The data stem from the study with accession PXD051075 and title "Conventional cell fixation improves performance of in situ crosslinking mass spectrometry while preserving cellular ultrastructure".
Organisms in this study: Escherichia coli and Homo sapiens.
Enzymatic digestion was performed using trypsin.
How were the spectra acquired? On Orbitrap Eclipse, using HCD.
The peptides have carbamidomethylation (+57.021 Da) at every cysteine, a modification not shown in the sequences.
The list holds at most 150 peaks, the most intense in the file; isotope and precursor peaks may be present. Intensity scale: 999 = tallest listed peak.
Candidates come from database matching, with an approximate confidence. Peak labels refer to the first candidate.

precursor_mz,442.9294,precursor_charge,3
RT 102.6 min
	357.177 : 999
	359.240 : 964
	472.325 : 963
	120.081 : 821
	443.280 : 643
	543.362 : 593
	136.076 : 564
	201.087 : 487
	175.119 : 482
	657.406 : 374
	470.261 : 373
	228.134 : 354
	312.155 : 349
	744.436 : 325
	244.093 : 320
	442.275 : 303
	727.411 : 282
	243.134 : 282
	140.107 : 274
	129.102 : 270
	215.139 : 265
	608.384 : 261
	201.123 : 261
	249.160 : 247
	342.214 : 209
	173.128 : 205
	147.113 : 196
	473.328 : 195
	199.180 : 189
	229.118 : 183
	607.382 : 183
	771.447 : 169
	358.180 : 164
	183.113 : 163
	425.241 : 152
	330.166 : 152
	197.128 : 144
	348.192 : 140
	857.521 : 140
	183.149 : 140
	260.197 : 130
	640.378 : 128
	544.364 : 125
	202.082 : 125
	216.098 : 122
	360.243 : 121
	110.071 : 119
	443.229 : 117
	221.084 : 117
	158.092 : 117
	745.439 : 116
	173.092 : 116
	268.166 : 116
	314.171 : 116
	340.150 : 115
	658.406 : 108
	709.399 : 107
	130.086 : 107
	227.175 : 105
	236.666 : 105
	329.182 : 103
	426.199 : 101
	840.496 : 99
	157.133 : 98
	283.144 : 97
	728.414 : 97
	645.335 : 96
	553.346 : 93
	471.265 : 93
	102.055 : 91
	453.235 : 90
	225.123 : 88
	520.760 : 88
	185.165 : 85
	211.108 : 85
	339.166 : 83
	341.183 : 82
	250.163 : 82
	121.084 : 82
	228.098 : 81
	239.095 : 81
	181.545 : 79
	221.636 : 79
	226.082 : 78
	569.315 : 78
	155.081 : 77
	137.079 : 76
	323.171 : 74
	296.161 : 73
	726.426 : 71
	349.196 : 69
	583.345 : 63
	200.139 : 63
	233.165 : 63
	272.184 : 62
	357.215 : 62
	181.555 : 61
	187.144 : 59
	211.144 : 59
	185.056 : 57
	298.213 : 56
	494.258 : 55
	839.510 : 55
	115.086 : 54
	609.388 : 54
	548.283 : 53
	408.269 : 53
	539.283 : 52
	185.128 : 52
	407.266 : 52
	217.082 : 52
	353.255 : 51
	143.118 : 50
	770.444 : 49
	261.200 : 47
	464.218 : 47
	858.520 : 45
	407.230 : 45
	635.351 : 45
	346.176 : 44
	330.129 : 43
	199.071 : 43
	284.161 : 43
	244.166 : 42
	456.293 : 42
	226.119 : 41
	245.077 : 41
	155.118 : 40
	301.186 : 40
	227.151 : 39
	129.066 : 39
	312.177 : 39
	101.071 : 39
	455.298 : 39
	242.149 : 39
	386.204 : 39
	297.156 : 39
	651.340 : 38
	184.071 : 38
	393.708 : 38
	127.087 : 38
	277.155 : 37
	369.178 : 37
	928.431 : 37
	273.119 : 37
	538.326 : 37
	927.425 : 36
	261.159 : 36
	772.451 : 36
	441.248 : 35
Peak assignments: y1 at 175.119, y2 at 359.240, y3 at 472.325, y3++ at 236.666, y4 at 543.362, y4++ at 272.184, y5 at 657.406, y6 at 744.436, y7 at 857.521, b2 at 228.134, b3 at 357.177, b4 at 470.261, b5 at 583.345, y1-NH3 at 158.092, y2-NH3 at 342.214, y3-NH3 at 455.298, y5-NH3 at 640.378, y6-H2O at 726.426, y6-NH3 at 727.411, y7-H2O at 839.510, y7-NH3 at 840.496, b2-NH3 at 211.108, b3-H2O at 339.166, b3-NH3 at 340.150, b4-NH3 at 453.235, a2 at 200.139, a3 at 329.182, AL-CO internal at 157.133, LS-CO internal at 173.128, LS-H2O internal at 183.113, SN-H2O internal at 184.071, AL internal at 185.128, IL-CO internal at 199.180, LS internal at 201.123, SN internal at 202.082, EI-CO internal at 215.139, NE-CO internal at 216.098, EI-H2O internal at 225.123, NE-H2O internal at 226.082, IL internal at 227.175, EI internal at 243.134, NE internal at 244.093, SNA internal at 273.119, LK(+56.03) internal at 298.213, LSNA internal at 386.204, E immonium at 102.055, b3 iso1 at 358.180, y2 iso1 at 360.243, b4 iso1 at 471.265, y3 iso1 at 473.328, y4 iso1 at 544.364, y5 iso1 at 658.406, y6-NH3 iso1 at 728.414, y6 iso1 at 745.439, y7 iso1 at 858.520
Top candidate: INEILSNALK(+56.03)R
Conf.: strong, 90%
Modifications: propionylation on K10; Theoretical neutral mass: 1325.7667 Da; Matched intensity: 51%; Bonds covered: 9 of 10; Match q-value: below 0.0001; Protein match: Heterogeneous nuclear ribonucleoprotein M (HNRNPM, P52272); Position in protein: 372-382